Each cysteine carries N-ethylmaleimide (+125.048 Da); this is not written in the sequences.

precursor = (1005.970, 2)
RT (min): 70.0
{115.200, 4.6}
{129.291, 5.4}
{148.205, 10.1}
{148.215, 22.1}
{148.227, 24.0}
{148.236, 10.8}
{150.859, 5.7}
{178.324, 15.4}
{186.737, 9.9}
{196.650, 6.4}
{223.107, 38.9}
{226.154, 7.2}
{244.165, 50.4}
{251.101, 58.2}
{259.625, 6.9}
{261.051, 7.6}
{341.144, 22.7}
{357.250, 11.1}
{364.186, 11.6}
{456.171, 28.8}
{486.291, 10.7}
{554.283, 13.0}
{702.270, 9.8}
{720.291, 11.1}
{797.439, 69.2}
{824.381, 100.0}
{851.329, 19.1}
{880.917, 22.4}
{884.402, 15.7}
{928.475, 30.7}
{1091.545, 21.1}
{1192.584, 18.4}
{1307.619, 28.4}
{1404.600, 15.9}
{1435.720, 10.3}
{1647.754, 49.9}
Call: SYIPDQDTYMPVDEIPK, very high
Modifications: none
Intensity explained: 74%
Cleavages seen: 10 of 16
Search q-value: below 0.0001
Measured neutral mass: 2009.925 Da
Residues whose order the peaks leave open: S1-Y2, P4-Q6, P11-D13, P16-K17
What each peak is:
mz,ion
223.107,a2
226.154,y2-H2O
244.165,y2
251.101,b2
341.144,internal PDQ
357.250,y3
364.186,b3
456.171,internal PDQD
486.291,y4
554.283,internal PVDEI
797.439,y7
824.381,y14²⁺
880.917,y15²⁺
928.475,y8
1091.545,y9
1192.584,y10
1307.619,y11
1647.754,y14

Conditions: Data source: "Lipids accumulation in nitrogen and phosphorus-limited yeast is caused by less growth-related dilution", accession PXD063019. The study's record names Yarrowia lipolytica and Rhodotorula toruloides. Recorded for this sample: strain: IFO0880; material: cells; method: label-free data-dependent acquisition, Orbitrap Fusion Lumos. Protein cleavage by trypsin. Peptide fragmentation: HCD.